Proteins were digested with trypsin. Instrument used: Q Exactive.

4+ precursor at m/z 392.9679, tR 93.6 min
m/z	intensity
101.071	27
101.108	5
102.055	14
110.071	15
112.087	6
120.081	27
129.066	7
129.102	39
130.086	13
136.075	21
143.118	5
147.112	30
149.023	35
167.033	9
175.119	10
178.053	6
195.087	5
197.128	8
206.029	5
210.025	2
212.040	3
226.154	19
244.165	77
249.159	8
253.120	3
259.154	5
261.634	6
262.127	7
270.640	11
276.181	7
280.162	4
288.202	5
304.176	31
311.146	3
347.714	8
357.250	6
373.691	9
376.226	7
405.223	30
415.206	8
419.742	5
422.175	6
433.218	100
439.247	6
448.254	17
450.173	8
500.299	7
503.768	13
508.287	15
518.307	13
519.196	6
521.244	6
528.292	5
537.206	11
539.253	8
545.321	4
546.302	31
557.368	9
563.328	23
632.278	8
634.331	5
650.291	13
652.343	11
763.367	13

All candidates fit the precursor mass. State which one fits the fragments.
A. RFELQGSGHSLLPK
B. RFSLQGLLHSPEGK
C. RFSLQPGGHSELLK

Result: A, RFELQGSGHSLLPK.

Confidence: 99%
Ion assignments:
433.218 b3
244.165 y2
129.102 y1-18
304.176 b2
546.302 b4
147.112 y1
405.223 a3
120.081 Imm-F
101.071 Imm-Q
226.154 y2-18
448.254 y9(2+)
110.071 Imm-H
102.055 Imm-E
518.307 a4
130.086 y1-17
503.768 y10-17(2+)
557.368 y5
347.714 y6(2+)
415.206 b3-18
276.181 a2
376.226 y7(2+)
112.087 Imm-R-17
357.250 y3
439.247 y9-18(2+)
419.742 y8(2+)
195.087 internal-GH
101.108 Imm-K
528.292 b4-18
280.162 y8(3+)